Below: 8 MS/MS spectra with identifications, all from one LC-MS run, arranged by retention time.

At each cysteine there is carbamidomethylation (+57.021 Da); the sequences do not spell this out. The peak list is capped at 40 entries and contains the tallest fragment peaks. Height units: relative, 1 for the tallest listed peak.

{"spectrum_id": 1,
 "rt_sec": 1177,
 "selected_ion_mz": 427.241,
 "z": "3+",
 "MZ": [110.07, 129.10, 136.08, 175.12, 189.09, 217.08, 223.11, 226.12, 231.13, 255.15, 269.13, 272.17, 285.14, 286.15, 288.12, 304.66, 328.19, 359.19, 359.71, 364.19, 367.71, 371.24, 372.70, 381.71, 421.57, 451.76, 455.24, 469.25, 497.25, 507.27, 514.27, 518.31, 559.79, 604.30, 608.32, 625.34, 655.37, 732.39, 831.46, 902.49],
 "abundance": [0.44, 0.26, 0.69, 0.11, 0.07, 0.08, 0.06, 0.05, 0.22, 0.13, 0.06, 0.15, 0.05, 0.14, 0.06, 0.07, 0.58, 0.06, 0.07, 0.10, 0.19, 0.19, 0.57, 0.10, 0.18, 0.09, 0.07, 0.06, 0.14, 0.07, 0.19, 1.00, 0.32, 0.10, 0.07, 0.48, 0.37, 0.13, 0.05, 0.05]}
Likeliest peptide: REPNKHFVPR
Confidence: near certain
Monoisotopic mass: 1278.6945 Da; Protein match: Alpha-1,4 glucan phosphorylase (PYGM, A0A6J0UG01); Position in protein: 593-602
Fragment assignments: {"y4": 518.31, "y5(2+)": 328.19, "b6-H2O(2+)": 372.70, "b5": 625.34, "immonium H": 110.07, "y5": 655.37, "y3": 371.24, "prec-NH3(3+)": 421.57, "y2": 272.17, "b2": 286.15, "b4": 497.25, "y2-NH3": 255.15, "y1": 175.12, "b6(2+)": 381.71, "b5-NH3": 608.32, "b7(2+)": 455.24, "b5-NH3(2+)": 304.66, "b2-NH3": 269.13, "a4": 469.25, "HF internal": 285.14}
Looks chimeric with: YSEAVKEAQEK, charge 3, m/z 427.88; its peaks: y5 604.30, y6 732.39, y7 831.46, y8 902.49

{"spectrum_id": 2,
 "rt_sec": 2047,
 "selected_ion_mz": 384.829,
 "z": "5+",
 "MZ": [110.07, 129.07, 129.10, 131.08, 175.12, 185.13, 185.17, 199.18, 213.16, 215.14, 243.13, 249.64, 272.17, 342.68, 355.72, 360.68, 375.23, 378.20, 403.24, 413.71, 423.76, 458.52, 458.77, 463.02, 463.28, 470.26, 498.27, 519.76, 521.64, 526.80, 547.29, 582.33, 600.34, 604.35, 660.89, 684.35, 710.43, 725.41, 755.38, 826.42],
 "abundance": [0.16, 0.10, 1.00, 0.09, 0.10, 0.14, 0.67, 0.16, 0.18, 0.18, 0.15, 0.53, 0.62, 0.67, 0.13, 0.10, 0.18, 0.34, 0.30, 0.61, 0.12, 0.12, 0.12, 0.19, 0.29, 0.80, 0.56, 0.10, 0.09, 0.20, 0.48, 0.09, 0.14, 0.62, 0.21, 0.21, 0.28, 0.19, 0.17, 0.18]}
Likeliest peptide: AGTKIELPARVTGKPEPR
Confidence: very likely
Monoisotopic mass: 1919.0952 Da; Protein match: Titin (TTN, A0ABM5EUM0); Position in protein: 15776-15793
Fragment assignments: {"y11(2+)": 604.35, "y2": 272.17, "y4": 498.27, "y4(2+)": 249.64, "y11(3+)": 403.24, "y12(2+)": 660.89, "y13(2+)": 725.41, "b6": 600.34, "y1": 175.12, "b2": 129.07, "PARVTG internal": 582.33, "y14(3+)": 521.64}

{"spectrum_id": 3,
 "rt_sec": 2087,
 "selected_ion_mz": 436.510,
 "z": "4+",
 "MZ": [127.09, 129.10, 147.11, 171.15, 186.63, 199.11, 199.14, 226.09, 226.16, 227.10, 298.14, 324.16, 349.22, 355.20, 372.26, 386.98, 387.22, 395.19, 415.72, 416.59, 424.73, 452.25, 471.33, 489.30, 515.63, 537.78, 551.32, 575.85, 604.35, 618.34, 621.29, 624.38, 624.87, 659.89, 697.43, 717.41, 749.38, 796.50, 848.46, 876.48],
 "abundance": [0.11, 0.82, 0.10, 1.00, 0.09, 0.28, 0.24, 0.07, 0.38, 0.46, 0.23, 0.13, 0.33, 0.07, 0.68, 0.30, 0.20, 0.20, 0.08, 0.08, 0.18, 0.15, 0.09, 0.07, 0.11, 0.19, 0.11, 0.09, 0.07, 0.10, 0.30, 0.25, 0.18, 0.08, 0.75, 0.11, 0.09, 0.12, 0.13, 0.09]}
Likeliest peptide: VVPEAPPEKVPEVPKK
Confidence: near certain
Monoisotopic mass: 1741.9978 Da; Protein match: Titin (TTN, A0ABM5EUM0); Position in protein: 12195-12210
Fragment assignments: {"a2": 171.15, "y1-H2O": 129.10, "y6": 697.43, "y3": 372.26, "PE internal": 227.10, "PK internal": 226.16, "y6(2+)": 349.22, "y14(4+)": 386.98, "PEAPPE internal": 621.29, "PE-CO internal": 199.11, "y11(2+)": 624.38, "b2": 199.14, "PEA internal": 298.14, "PEAP internal": 395.19, "y14(4+) 13C": 387.22, "PPEK internal": 452.25, "PPE internal": 324.16, "y7": 796.50, "y14(3+)": 515.63, "PPEKV internal": 551.32, "y1": 147.11, "y3(2+)": 186.63, "y4": 471.33, "y10(2+)": 575.85, "y11(3+)": 416.59, "y12(2+)": 659.89, "PEK internal": 355.20}

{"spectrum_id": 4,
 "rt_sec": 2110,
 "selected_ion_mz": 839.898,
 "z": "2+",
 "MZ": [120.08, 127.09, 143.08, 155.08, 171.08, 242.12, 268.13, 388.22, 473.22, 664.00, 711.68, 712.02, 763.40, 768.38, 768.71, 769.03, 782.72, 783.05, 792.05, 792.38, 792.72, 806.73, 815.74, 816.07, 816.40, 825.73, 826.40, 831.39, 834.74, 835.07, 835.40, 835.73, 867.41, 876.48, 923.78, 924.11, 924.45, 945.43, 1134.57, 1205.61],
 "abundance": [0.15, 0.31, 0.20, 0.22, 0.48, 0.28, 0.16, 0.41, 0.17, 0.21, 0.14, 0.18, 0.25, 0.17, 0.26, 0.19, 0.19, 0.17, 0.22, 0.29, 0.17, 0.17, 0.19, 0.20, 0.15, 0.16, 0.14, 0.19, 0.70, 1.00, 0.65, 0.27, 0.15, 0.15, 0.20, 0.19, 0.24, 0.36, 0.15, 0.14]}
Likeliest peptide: QSEEAEELSNTNLSK
Confidence: very likely
Monoisotopic mass: 1677.7693 Da
Fragment assignments: {"y7": 763.40, "prec-NH3(2+)": 831.39, "y10": 1134.57, "y8": 876.48, "y11": 1205.61}

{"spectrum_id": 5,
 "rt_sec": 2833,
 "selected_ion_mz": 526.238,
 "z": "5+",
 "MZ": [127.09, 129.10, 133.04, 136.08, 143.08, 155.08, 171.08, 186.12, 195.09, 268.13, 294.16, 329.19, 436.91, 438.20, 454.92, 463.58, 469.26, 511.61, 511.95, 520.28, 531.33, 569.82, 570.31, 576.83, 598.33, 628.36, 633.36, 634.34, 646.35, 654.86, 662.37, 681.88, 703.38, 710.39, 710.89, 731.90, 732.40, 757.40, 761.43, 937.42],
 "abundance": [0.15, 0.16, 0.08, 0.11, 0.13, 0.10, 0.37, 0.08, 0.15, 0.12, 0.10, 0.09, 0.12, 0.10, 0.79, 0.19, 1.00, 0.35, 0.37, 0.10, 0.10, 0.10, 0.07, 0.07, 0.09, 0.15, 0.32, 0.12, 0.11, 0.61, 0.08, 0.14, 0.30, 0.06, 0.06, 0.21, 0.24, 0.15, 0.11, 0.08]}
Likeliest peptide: VGHIYEECCRGDTLDCMLDRK
Confidence: very likely
Monoisotopic mass: 2626.1396 Da; Protein match: Alpha-fetoprotein-like (LOC110089918, A0A6J0V7Y0); Position in protein: 265-285
Fragment assignments: {"a2": 129.10, "immonium Y": 136.08, "y4": 531.33, "b3": 294.16, "y7": 937.42, "immonium C(cam)": 133.04, "y5": 662.37, "b5": 570.31}

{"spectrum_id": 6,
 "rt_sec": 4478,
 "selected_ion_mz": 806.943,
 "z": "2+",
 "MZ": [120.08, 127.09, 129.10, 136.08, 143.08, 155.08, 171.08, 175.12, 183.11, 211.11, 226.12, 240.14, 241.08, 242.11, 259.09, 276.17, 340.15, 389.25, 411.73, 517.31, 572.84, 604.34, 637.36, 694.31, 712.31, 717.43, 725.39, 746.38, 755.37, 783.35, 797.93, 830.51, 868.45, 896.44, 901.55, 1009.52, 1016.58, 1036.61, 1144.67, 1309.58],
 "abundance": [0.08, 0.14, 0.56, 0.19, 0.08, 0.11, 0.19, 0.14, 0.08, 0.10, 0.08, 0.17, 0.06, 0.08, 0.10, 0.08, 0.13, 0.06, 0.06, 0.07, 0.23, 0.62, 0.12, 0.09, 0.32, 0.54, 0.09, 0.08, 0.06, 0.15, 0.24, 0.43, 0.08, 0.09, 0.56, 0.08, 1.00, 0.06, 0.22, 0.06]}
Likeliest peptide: (pyro)-QVEEKDALISQLTR
Confidence: very likely
Monoisotopic mass: 1611.8468 Da
Fragment assignments: {"y9": 1016.58, "y5": 604.34, "y8": 901.55, "y6": 717.43, "y7": 830.51, "b6": 712.31, "prec-H2O(2+)": 797.93, "y10(2+)": 572.84, "y10": 1144.67, "b7": 783.35, "y1": 175.12, "b3": 340.15, "y11(2+)": 637.36, "EE internal": 259.09, "b2": 211.11, "b8": 896.44, "b6-H2O": 694.31, "a8": 868.45, "y2": 276.17, "a2": 183.11, "b9": 1009.52, "y4": 517.31, "y3": 389.25, "EE-H2O internal": 241.08}

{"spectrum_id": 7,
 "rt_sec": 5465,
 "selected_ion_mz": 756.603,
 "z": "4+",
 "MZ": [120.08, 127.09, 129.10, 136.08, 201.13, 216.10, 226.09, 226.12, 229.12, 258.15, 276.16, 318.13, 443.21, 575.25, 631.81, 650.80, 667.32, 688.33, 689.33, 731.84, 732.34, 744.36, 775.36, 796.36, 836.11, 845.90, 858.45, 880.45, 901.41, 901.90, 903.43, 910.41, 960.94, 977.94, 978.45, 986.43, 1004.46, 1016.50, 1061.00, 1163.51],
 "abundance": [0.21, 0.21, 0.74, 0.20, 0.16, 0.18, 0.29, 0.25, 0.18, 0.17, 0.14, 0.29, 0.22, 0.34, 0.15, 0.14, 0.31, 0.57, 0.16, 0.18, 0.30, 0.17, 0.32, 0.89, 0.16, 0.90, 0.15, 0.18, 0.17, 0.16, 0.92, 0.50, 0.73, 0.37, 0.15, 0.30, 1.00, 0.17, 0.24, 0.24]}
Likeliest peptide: KMEADISQLSTEVEEAVQECRNAEEK
Confidence: near certain
Monoisotopic mass: 3022.3859 Da
Fragment assignments: {"y17(2+)": 1004.46, "b8": 903.43, "b15(2+)": 845.90, "y13(2+)": 796.36, "y1-H2O": 129.10, "y16(2+)": 960.94, "b6": 688.33, "y15(2+)": 910.41, "b5": 575.25, "b7": 775.36, "b12(2+)": 667.32, "y12(2+) 13C": 732.34, "STE internal": 318.13, "y18(2+)": 1061.00, "y9": 1163.51, "b8-H2O(2+)": 443.21, "y12(2+)": 731.84, "DI internal": 229.12, "SQ internal": 216.10, "b9": 1016.50, "y2-H2O": 258.15, "y15-H2O(2+)": 901.41, "y15-NH3(2+)": 901.90, "IS internal": 201.13, "y2": 276.16}

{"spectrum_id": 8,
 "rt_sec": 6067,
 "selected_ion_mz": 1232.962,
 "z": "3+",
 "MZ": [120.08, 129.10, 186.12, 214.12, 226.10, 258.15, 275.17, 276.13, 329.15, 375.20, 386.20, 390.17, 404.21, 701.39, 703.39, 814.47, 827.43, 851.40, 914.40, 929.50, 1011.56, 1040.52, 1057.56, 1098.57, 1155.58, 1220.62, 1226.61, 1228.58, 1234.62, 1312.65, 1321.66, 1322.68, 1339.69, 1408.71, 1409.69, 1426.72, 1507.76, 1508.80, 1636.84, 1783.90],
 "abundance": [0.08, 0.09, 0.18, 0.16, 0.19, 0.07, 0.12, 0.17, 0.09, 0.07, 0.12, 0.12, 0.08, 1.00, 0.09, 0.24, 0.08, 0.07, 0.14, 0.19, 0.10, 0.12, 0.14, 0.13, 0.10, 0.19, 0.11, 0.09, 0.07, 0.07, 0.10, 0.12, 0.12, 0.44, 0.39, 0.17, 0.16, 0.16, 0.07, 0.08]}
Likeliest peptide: NVDPEEMVKIALSPEYVFQVSTYQDLPSLEQK
Confidence: near certain
Monoisotopic mass: 3695.8280 Da; Protein match: Collagen alpha-3(VI) chain isoform X2 (COL6A3, A0A6J0UD58); Position in protein: 1377-1408
Fragment assignments: {"y6": 701.39, "y12": 1408.71, "b13-NH3": 1409.69, "y7": 814.47, "y10": 1220.62, "y8": 929.50, "a2": 186.12, "b13": 1426.72, "FQ internal": 276.13, "b2": 214.12, "y13": 1507.76, "b8": 914.40, "y9": 1057.56, "b12": 1339.69, "y9-NH3": 1040.52, "y3-H2O": 386.20, "y2": 275.17, "PEY internal": 390.17, "b12-NH3": 1322.68, "b11": 1226.61, "b10": 1155.58, "y11": 1321.66, "y1-H2O": 129.10, "b3": 329.15, "y3": 404.21, "immonium F": 120.08, "VFQ internal": 375.20, "y2-NH3": 258.15}

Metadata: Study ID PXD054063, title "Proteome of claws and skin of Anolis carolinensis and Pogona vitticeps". Organisms in this study: Anolis carolinensis and Pogona vitticeps. The study tests whether genes linked to claws (hair keratin homologs and epidermal differentiation complex genes EDYM1 and EDCCs) are expressed as proteins in lizard claws. Claws or claw-bearing toes and skin of the green anole and bearded dragon were compared by shotgun proteomics. Tissue lysed in urea/thiourea/CHAPSO/DTT at 70 °C, homogenized, reduced, alkylated, SP3 bead cleanup, trypsin/LysC digestion, SPE; nano-LC Ultimate 3000 with Orbitrap Exploris 480 and FAIMS. Sample conditions: material: back skin. The enzyme used for digestion was trypsin. Note that the data were acquired on Orbitrap Exploris 480 with HCD fragmentation.